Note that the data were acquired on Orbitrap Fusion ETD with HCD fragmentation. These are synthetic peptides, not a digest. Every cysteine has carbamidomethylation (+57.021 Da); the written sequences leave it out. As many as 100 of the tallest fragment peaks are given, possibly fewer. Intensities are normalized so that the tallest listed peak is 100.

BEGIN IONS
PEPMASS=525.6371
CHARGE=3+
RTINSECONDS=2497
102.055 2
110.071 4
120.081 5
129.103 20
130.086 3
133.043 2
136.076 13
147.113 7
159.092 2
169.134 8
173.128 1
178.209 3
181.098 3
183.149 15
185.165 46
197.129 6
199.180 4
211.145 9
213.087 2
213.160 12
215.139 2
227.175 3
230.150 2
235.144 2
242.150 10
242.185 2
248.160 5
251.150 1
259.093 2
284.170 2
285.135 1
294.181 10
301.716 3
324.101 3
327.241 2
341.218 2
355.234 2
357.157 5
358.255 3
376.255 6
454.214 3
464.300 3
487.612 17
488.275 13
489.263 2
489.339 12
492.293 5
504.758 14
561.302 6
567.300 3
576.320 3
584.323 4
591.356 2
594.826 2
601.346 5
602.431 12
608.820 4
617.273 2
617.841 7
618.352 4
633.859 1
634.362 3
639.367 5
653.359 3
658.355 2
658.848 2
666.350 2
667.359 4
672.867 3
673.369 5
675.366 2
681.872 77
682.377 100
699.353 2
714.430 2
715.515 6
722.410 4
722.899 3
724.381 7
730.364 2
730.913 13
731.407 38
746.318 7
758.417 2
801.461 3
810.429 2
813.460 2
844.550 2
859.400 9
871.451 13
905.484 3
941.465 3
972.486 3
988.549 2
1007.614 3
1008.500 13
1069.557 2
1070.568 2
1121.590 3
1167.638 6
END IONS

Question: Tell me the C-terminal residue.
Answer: Lysine, written K.

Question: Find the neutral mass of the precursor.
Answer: Take the m/z, subtract 1.00728, multiply what remains by 3, and you get 1573.889 Da.

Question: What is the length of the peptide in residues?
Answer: 14 residues in total.

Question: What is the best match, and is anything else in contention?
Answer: IVGALLHFGNMKFK
Certainty: very high, 99%
Runners-up: none found

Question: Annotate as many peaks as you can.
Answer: 110.071 H immonium; 120.081 F immonium; 129.103 y1-H2O; 130.086 y1-NH3; 147.113 y1; 185.165 a2; 213.160 b2; 242.150 internal GAL; 242.185 a3; 294.181 y2; 341.218 b4; 355.234 internal GALL; 504.758 y8++; 561.302 y9++; 617.841 y10++; 618.352 y10++ 13C; 653.359 y11++; 667.359 y5; 681.872 y12++; 682.377 y12++ 13C; 722.899 y13-NH3++; 724.381 y6; 731.407 y13++; 871.451 y7; 1008.500 y8; 1121.590 y9

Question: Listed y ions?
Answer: y1, y2, y5, y6, y7, y8, y9, y10, y11, y12 and y13.

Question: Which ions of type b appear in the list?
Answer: b2 and b4.

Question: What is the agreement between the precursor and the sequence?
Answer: The calculated m/z equals 525.6340; accordingly, the error equals +5.8 ppm.